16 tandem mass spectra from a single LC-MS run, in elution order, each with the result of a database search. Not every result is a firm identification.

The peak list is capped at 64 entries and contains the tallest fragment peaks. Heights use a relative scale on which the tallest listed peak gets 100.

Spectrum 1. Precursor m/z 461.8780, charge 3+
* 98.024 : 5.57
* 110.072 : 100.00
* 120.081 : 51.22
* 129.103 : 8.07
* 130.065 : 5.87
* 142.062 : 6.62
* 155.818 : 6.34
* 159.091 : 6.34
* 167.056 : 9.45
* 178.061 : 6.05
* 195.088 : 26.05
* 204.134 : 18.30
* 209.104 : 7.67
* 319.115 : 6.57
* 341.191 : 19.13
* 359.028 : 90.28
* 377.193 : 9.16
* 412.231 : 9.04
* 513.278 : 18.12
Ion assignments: H immonium = 110.072, F immonium = 120.081, y(1)-H2O = 129.103, W immonium = 159.091, internal GH = 195.088, y(2) = 204.134, internal AH = 209.104, y(3) = 341.191, y(4) = 412.231, y(5) = 513.278
Best candidate: NNGHWDFTAHGK (confidence 90%)
Intensity explained: 64%
Measured neutral mass: 1382.612 Da
Stretches of unproven order: N1-F7, G11-K12

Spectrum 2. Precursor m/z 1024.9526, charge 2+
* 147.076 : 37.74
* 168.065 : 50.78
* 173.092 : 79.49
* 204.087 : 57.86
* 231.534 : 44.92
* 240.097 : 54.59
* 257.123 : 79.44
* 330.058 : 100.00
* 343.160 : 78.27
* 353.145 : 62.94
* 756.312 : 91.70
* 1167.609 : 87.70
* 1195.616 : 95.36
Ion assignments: y(1) = 147.076, y(2)-H2O = 257.123, b(3) = 343.160, y(7)-H3PO4 = 756.312, a(11) = 1167.609, b(11) = 1195.616
Best candidate: LNDLENRPAATPGS(+79.97)EEQQ (confidence 60%)
Measured neutral mass: 2047.891 Da

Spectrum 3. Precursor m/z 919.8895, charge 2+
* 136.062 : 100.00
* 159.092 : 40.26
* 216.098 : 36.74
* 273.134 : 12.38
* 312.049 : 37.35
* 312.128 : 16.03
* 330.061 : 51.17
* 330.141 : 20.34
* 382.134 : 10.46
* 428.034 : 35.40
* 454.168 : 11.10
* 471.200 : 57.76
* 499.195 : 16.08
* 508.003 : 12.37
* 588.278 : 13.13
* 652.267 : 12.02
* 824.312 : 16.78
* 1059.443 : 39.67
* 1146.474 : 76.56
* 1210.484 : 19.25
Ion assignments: W immonium = 159.092, b(2) = 216.098, b(3)-H2O = 312.128, b(3) = 330.141, b(4)-NH3 = 499.195, y(6) = 652.267, y(8) = 824.312, y(11)-CH4SO = 1059.443, y(12)-CH4SO = 1146.474, y(12) = 1210.484
Best candidate: QSNWLSGQNGDEGGSM(+15.99)R (confidence 90%)
Intensity explained: 46%
Measured neutral mass: 1837.764 Da
Stretches of unproven order: Q1-S2, W4-L5, S6-N9, G10-D11, E12-R17

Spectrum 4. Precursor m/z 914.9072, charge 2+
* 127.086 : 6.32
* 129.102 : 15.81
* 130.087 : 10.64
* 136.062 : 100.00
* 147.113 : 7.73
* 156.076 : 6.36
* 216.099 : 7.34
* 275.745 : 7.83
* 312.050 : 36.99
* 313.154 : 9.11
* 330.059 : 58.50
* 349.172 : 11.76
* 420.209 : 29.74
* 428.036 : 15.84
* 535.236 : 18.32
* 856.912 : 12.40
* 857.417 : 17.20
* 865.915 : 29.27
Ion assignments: y(1)-H2O = 129.102, y(1)-NH3 = 130.087, y(1) = 147.113, b(2) = 216.099, y(3) = 349.172, y(4) = 420.209, y(5) = 535.236, prec-H3PO4++ = 865.915
Best candidate: SQSS(+79.97)DRAQQILDASDK (confidence 45%); else SQS(+79.97)SDRAQQILDASDK (confidence 35%); else S(+79.97)QSSDRAQQILDASDK (confidence 10%)
These differ only in where the modification sits.
Measured neutral mass: 1827.800 Da

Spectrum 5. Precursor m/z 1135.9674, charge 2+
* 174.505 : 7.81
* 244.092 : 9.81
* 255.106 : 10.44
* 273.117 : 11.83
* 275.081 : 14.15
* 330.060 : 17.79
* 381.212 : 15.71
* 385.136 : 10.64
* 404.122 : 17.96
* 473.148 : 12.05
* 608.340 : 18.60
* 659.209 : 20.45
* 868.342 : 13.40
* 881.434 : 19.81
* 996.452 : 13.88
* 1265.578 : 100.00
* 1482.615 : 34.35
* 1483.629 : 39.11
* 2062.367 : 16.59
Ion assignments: internal NE = 244.092, b(3)-H2O = 255.106, b(3) = 273.117, internal C(+57.02)N = 275.081, y(3) = 381.212, internal PGDD = 385.136, internal C(+57.02)NE = 404.122, y(5) = 608.340, b(6)-NH3 = 659.209, y(8) = 881.434, y(9) = 996.452, y(12) = 1265.578, y(14) = 1482.615, y(14) M+1 = 1483.629
Best candidate: ANSC(+57.02)NEIGC(+57.02)PGDDTGDNISFK (confidence 90%)
Intensity explained: 83%
Measured neutral mass: 2269.920 Da
Stretches of unproven order: A1-S3, C4-I7, G8-C9, P10-D12, T14-D16, N17-I18, S19-K21

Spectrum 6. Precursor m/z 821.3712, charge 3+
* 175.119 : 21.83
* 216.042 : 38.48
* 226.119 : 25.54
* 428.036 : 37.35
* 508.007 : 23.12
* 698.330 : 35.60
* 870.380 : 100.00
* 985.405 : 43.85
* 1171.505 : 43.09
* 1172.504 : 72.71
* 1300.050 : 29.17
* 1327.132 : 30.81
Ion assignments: y(1) = 175.119, y(5) = 698.330, y(7) = 870.380, y(8) = 985.405, y(10) = 1171.505
Best candidate: IDGLHYFSDDKSVDGDQTYMR (confidence 90%)
Intensity explained: 49%
Measured neutral mass: 2461.092 Da
Stretches of unproven order: I1-K11, S12-V13, G15-D16, Q17-M20

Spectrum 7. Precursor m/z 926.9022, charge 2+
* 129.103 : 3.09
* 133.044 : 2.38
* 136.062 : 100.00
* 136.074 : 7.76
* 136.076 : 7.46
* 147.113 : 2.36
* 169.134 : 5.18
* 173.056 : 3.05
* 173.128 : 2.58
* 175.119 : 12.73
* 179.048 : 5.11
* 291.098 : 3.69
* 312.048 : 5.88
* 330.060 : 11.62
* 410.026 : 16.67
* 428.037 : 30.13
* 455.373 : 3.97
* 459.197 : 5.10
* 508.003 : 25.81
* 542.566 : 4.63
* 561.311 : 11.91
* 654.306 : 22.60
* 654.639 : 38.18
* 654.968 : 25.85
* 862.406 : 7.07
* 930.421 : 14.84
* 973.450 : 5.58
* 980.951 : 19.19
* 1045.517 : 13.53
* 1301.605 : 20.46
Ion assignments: Y immonium = 136.076, b(2) = 173.056, y(1) = 175.119, y(4) = 561.311, y(7) = 862.406, y(11) = 1301.605
Best candidate: DGESYPVQDDADWISR (confidence 90%)
Intensity explained: 14%
Measured neutral mass: 1851.790 Da
Stretches of unproven order: D1-G2, E3-Y5, P6-D9, D10-D12, W13-S15

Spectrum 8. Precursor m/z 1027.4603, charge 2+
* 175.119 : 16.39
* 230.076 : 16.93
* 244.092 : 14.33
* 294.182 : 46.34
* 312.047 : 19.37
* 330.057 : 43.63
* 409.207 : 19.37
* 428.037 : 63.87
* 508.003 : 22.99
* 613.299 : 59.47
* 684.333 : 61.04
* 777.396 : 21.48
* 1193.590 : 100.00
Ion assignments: b(2) = 230.076, internal EN = 244.092, y(2) = 294.182, y(3) = 409.207, y(5) = 613.299, y(6) = 684.333, y(11) = 1193.590
Best candidate: DNTGTENEPGNQLAGFDFK (confidence 90%)
Intensity explained: 63%
Measured neutral mass: 2052.906 Da
Stretches of unproven order: D1-N2, T3-E8, P9-L13, G15-F16, F18-K19

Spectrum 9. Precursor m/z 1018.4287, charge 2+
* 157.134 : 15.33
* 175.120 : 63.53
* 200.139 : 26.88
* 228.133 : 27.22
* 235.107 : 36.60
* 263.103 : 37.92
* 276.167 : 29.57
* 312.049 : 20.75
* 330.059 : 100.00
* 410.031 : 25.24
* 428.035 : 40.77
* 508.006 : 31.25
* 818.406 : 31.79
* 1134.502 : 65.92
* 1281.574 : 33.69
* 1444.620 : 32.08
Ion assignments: y(1) = 175.120, a(2) = 235.107, b(2) = 263.103, y(2) = 276.167, y(7) = 818.406, y(10) = 1134.502, y(11) = 1281.574, y(12) = 1444.620
Best candidate: DFDDVYFSNDNGLEETR (confidence 90%)
Intensity explained: 54%
Measured neutral mass: 2034.843 Da
Stretches of unproven order: D1-F2, D3-V5, S8-D10, N11-E15

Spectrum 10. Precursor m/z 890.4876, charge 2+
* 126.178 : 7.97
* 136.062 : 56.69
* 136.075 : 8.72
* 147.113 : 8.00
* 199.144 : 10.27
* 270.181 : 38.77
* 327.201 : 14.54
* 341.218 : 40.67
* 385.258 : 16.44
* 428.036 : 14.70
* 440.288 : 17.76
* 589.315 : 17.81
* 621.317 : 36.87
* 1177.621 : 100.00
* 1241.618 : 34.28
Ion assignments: b(2) = 199.144, b(3) = 270.181, internal VAVG = 327.201, internal AVGL = 341.218, y(3) = 385.258, y(11)-CH4SO++ = 589.315, y(11)++ = 621.317, y(11)-CH4SO = 1177.621, y(11) = 1241.618
Best candidate: VVAVGLPPEAM(+15.99)SLDIPR (confidence 90%)
Intensity explained: 73%
Measured neutral mass: 1778.961 Da
Stretches of unproven order: V4-L6, P7-D14, I15-R17

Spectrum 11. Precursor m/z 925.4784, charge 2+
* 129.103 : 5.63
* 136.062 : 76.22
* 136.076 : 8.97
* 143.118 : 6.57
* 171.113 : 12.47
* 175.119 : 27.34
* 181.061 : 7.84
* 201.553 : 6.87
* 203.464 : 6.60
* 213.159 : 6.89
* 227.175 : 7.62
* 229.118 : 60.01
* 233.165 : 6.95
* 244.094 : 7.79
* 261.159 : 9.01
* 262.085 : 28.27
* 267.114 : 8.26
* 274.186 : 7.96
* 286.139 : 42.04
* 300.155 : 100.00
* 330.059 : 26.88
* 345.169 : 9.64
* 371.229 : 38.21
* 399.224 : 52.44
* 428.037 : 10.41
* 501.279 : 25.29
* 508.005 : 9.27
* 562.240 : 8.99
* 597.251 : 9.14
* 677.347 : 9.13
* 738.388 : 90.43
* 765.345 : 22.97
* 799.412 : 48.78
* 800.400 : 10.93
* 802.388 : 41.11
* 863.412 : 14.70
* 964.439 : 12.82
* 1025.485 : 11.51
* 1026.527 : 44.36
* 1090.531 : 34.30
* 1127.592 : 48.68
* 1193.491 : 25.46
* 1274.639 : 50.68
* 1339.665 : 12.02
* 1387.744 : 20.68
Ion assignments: y(1) = 175.119, b(2) = 229.118, y(2) = 274.186, internal DAV = 286.139, b(3) = 300.155, a(4) = 371.229, b(4) = 399.224, y(6) = 677.347, y(8) = 863.412, y(11)-CH4SO = 1026.527, y(11) = 1090.531
Best candidate: LDAVIFTGGIGENAAM(+15.99)VR (confidence 90%)
Intensity explained: 38%
Measured neutral mass: 1848.942 Da
Stretches of unproven order: L1-D2, I5-T7, G8-I10, G11-E12, N13-M16

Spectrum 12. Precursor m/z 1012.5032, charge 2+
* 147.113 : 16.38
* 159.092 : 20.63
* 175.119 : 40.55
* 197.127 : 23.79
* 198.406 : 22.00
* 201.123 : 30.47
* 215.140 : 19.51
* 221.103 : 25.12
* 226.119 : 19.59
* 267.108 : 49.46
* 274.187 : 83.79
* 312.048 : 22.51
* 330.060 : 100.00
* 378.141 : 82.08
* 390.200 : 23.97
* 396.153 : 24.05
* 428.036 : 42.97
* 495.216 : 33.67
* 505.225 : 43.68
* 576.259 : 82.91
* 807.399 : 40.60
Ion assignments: y(1) = 147.113, internal TI-H2O = 197.127, internal TI = 215.140, b(2) = 267.108, b(3)-H2O = 378.141, y(3) = 390.200, b(3) = 396.153, b(4) = 495.216, y(4) = 505.225, y(5) = 576.259, b(7) = 807.399
Best candidate: HEEVQALLGDAATIADQDK (confidence 90%)
Intensity explained: 52%
Measured neutral mass: 2022.992 Da
Stretches of unproven order: H1-E2, Q5-L7, L8-I14, Q17-D18

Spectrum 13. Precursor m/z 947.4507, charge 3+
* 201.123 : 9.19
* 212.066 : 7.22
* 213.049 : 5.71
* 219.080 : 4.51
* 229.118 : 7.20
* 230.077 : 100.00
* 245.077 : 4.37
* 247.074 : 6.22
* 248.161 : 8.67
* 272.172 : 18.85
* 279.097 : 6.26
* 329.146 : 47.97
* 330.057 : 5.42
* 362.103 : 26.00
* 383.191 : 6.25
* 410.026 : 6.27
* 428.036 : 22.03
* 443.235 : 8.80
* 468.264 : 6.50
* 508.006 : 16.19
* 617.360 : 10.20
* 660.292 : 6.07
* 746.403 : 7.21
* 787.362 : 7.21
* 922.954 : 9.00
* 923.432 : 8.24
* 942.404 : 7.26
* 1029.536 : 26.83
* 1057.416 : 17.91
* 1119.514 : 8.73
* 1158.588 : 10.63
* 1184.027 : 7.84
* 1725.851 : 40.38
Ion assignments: internal EV-CO = 201.123, b(2)-H2O = 212.066, b(2)-NH3 = 213.049, internal EV = 229.118, b(2) = 230.077, internal DE = 245.077, b(3) = 329.146, y(5) = 617.360, y(6) = 746.403, y(15)-H2O++ = 922.954, y(15)-NH3++ = 923.432, y(8) = 1029.536, y(9) = 1158.588, y(14) = 1725.851
Best candidate: DNVVFSC(+57.02)GVHPLNQDEPWEVETLR (confidence 90%)
Intensity explained: 60%
Measured neutral mass: 2839.330 Da
Stretches of unproven order: D1-N2, V4-H10, P11-D15, P17-W18, V20-R24

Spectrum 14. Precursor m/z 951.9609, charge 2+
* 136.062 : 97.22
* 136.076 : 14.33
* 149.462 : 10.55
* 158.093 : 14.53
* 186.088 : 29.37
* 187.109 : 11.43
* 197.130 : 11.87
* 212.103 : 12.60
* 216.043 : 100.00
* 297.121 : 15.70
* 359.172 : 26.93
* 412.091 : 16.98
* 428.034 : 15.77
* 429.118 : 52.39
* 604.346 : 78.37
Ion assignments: Y immonium = 136.076, a(2) = 158.093, b(2) = 186.088, internal PN = 212.103, Y(ph) immonium = 216.043, internal PNF = 359.172, b(3)-NH3 = 412.091, b(3) = 429.118, y(5) = 604.346
Best candidate: NAY(+79.97)VGPGANVYIPNFVK (confidence 60%)
Measured neutral mass: 1901.907 Da

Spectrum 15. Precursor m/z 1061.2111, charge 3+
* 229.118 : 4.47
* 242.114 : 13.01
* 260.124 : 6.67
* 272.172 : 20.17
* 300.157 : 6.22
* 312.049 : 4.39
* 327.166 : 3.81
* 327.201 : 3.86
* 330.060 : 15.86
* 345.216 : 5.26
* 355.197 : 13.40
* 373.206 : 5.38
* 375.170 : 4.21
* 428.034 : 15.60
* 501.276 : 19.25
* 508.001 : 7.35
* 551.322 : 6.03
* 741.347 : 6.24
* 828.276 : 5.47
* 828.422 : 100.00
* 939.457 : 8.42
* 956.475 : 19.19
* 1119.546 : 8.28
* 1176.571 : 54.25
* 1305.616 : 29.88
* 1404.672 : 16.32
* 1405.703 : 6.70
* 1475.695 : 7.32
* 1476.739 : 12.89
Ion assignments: internal VE = 229.118, b(3)-H2O = 242.114, b(3) = 260.124, y(2) = 272.172, internal AVE = 300.157, internal QPT = 327.166, b(4)-H2O = 355.197, b(4) = 373.206, y(4) = 501.276, y(7) = 828.422, y(8)-NH3 = 939.457, y(8) = 956.475, y(9) = 1119.546, y(10) = 1176.571, y(11) = 1305.616, y(12) = 1404.672, y(13) = 1475.695, b(15)-H2O = 1476.739
Best candidate: TASIITVFSVSEDGSVLAVEGYQPTETQPR (confidence 90%)
Intensity explained: 81%
Measured neutral mass: 3180.611 Da
Stretches of unproven order: T1-S3, I5-L17, P24-E26, T27-Q28, P29-R30

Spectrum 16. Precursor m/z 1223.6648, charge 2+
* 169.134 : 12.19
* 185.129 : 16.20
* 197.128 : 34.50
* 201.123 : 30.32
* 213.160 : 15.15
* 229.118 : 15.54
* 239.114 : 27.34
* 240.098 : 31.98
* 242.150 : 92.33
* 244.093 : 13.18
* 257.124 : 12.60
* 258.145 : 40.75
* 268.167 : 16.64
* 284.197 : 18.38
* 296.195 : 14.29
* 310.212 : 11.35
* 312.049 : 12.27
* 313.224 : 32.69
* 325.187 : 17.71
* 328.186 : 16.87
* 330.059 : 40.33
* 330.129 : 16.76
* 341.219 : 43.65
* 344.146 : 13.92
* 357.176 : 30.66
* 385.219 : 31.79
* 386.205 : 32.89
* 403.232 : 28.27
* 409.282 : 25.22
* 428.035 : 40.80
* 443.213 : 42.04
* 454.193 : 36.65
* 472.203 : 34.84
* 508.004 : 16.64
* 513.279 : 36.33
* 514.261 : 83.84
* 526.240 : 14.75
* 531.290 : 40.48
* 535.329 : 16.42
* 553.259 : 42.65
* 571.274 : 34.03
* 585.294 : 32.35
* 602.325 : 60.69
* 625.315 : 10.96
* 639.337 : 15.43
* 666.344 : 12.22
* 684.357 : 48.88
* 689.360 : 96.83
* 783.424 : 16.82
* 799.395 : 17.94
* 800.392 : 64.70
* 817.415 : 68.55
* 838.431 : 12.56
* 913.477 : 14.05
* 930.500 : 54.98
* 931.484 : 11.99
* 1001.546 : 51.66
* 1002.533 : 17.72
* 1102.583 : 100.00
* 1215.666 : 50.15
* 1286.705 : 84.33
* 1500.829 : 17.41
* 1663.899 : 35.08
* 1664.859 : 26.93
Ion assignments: internal AL = 185.129, internal DI-CO = 201.123, internal LV = 213.160, internal DI = 229.118, b(3) = 242.150, internal QQ = 257.124, y(2)-NH3 = 258.145, internal ALV = 284.197, a(4) = 313.224, internal LVD = 328.186, internal VDD = 330.129, b(4) = 341.219, internal DDI = 344.146, y(3)-H2O = 385.219, y(3)-NH3 = 386.205, y(3) = 403.232, internal LVDD = 443.213, y(4)-H2O = 513.279, y(4)-NH3 = 514.261, y(4) = 531.290, b(6)-H2O = 553.259, b(6) = 571.274, y(5)-NH3 = 585.294, y(5) = 602.325, b(7)-H2O = 666.344, b(7) = 684.357, y(6) = 689.360, b(8) = 783.424, y(7)-NH3 = 800.392, y(7) = 817.415, y(8)-NH3 = 913.477, y(8) = 930.500, y(9) = 1001.546, y(10) = 1102.583, y(11) = 1215.666, y(12) = 1286.705, y(14) = 1500.829, y(15) = 1663.899
Best candidate: GALVDDIVYTIALTAIQSAQQQK (confidence 99%)
Intensity explained: 73%
Measured neutral mass: 2445.315 Da
Stretches of unproven order: G1-L3, T10-I11, Q21-K23

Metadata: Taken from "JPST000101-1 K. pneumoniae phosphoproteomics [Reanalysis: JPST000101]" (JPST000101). The sample was prepared from Klebsiella pneumoniae. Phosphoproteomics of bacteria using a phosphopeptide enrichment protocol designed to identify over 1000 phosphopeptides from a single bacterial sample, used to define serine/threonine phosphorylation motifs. Experimental condition: extract: phosphopeptide enrichment. Proteolysis was carried out with trypsin. Instrument of acquisition: TripleTOF 5600.